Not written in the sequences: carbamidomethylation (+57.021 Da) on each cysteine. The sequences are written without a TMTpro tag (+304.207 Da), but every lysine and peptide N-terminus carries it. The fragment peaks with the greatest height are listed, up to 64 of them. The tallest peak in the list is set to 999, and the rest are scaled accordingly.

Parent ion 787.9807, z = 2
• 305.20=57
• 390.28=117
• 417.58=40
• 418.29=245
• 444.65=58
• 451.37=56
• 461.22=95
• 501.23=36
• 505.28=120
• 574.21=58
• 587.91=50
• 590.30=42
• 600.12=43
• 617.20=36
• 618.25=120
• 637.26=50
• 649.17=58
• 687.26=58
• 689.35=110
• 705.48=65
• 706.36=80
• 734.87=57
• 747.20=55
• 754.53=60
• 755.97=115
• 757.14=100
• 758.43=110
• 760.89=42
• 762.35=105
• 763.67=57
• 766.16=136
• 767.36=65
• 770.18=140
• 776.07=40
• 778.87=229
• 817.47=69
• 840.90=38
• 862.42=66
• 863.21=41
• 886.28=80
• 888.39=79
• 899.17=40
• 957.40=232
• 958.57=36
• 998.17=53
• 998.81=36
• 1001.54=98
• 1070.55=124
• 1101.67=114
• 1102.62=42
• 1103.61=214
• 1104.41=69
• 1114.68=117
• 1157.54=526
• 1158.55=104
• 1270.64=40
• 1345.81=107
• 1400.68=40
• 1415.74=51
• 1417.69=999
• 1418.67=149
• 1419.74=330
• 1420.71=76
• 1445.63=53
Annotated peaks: y5 at 461.22, y6 +L at 574.21, y7 +L at 687.26, y8 +A at 758.43, y10 +AQ at 957.40, y11 +I at 1070.55, y12 +S at 1157.54, b1 +I at 418.29, b2 +S at 505.28, b3 +I at 618.25, b4 +A at 689.35, b5 +Q at 817.47, b6 +A at 888.39, b7 +L at 1001.54, b8 +L at 1114.68, b12 at 1400.68, a1 at 390.28, a3 at 590.30, precursor-H2O 2+ at 778.87, y10 13C at 958.57, y12 13C at 1158.55
Putative peptide: ISIAQALLGGTAR
Probability: 99%
Other possibilities: none in contention
Calculated monoisotopic mass: 1573.9476 Da | Source protein: DnaJ homolog subfamily A member 3, mitochondrial (DNAJA3, Q96EY1) | Neutral mass: 1573.947 Da

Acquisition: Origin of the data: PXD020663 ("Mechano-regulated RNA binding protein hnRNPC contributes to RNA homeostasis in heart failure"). The sample derives from Homo sapiens. The study asks how extracellular matrix remodelling in heart failure changes the RNA-binding protein hnRNPC, its localisation to the sarcomeric Z-disk, and alternative splicing. The proteomics part uses hnRNPC immunoprecipitation and TMT-labelled quantitative proteomics. Peptides were generated by digestion with trypsin. Instrument: Orbitrap Fusion Lumos; fragmentation: CID. Fragment tolerance: 0.5 m/z.